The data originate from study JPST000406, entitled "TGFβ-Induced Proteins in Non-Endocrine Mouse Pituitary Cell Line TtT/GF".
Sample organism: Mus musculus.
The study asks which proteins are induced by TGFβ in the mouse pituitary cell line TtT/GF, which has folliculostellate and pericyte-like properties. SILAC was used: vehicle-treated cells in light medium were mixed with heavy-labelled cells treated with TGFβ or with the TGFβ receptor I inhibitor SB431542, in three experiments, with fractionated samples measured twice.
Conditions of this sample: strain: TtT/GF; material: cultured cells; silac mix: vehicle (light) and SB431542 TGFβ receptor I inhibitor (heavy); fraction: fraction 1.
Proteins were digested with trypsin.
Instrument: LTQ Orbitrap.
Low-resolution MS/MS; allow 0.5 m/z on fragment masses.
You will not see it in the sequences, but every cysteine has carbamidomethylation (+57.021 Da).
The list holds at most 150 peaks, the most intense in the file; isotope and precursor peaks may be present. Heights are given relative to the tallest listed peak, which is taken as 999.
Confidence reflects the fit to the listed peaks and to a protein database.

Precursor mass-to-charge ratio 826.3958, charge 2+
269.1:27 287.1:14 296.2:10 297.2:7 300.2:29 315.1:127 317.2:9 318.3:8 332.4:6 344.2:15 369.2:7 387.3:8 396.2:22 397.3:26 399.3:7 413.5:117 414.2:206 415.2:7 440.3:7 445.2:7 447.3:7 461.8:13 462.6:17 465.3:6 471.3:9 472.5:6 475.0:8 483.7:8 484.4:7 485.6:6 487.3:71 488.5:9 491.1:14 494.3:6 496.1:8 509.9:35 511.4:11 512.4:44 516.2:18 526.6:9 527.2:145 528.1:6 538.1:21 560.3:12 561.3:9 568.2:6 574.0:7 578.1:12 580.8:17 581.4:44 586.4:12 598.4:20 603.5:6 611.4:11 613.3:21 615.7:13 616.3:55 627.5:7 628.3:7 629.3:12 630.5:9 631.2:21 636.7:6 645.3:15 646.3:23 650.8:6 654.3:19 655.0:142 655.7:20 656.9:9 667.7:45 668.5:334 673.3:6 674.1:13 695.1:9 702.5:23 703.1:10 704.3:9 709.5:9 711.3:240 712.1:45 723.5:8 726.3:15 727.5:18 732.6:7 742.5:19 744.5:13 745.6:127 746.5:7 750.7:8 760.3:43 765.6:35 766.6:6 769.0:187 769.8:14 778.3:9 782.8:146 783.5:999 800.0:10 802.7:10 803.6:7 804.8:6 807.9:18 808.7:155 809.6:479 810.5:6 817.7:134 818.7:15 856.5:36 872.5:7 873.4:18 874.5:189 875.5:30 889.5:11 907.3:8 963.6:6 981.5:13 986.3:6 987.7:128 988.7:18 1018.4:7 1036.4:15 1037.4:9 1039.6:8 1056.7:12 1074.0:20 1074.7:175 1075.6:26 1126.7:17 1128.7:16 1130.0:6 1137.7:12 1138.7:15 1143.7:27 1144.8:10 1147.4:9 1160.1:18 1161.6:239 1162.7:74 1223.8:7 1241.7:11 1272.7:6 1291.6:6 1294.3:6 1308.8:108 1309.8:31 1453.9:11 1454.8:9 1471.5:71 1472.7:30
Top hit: DDIFSSLEEEGK(+6.02)DR(+6.02)
Reliability: 99%
Modifications: a heavy SILAC label on K12 and a heavy SILAC label on R14
Intensity explained: 35%
Bond coverage: 10 of 13
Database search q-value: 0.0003
Protein match: Emerin (Emd, O08579)
Position in protein: 137-150
Neutral mass: 1650.777 Da
Order not shown by the fragments: G11-R14
Annotation: y_12^2 711.3, y_10 1161.6, y_7 874.5, y_13^2 769.0, y_9 1074.7, y_11^2 655.0, parent-H2O^2 817.7, y_8 987.7, y_6 745.6, y_3-NH3 413.5, y_11 1308.8, y_10 13C 1162.7, y_4 487.3, y_5 616.3, y_10^2 581.4, y_7-H2O 856.5, y_11 13C 1309.8, y_7 13C 875.5, y_10-H2O 1143.7, y_9 13C 1075.6, y_12-H2O^2 702.5, y_9^2 538.1, y_8 13C 988.7, y_10-H2O 13C 1144.8, y_4 13C 488.5, y_6 13C 746.5